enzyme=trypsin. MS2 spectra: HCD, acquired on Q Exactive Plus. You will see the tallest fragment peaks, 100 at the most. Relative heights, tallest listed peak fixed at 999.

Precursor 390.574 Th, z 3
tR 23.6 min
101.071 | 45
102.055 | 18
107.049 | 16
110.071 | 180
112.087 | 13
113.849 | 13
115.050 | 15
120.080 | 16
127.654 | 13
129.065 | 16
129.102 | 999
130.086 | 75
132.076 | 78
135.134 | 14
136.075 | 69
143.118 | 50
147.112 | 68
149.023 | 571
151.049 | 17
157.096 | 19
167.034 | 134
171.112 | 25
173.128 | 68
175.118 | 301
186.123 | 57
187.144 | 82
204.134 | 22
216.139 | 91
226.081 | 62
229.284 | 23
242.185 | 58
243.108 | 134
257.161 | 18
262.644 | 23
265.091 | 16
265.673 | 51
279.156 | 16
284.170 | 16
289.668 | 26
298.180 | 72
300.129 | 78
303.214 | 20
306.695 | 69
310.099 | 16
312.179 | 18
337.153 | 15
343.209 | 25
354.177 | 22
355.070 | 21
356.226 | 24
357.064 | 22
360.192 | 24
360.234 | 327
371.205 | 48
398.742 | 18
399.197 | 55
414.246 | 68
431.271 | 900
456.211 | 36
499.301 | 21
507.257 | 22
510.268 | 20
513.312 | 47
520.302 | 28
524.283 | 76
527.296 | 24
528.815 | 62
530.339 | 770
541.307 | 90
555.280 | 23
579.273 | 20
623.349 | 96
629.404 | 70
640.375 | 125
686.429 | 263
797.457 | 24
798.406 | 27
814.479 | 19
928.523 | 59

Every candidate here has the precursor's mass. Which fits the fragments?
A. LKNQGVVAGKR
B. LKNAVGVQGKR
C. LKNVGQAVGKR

Answer: A, LKNQGVVAGKR. Match counts for b and y ions: 16 for A, 8 for B and 11 for C.

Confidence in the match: near certain
Fragment ions: 129.102 (internal-GV-CO) | 431.271 (y4) | 530.339 (y5) | 360.234 (y3) | 175.118 (y1) | 686.429 (y7) | 243.108 (internal-NQ) | 640.375 (b6) | 623.349 (b6-NH3) | 216.139 (y4++) | 541.307 (b5) | 300.129 (internal-NQG) | 524.283 (b5-NH3) | 629.404 (y6) | 306.695 (y6-NH3++) | 414.246 (y4-NH3) | 528.815 (y10++) | 928.523 (y9) | 242.185 (b2) | 186.123 (internal-GK) | 399.197 (internal-NQGV) | 265.673 (y5++) | 143.118 (internal-VA-CO) | 371.205 (internal-KNQ) | 513.312 (y5-NH3) | 101.071 (imm(Q)) | 520.302 (y10-NH3++) | 171.112 (internal-VA) | 343.209 (y3-NH3) | 797.457 (y8-NH3) | 356.226 (b3) | 262.644 (b5-NH3++) | 303.214 (y2) | 814.479 (y8) | 157.096 (internal-GV) | 257.161 (y5-NH3++) | 312.179 (b6-NH3++) | 129.065 (internal-AG) | 112.087 (imm(R-NH3))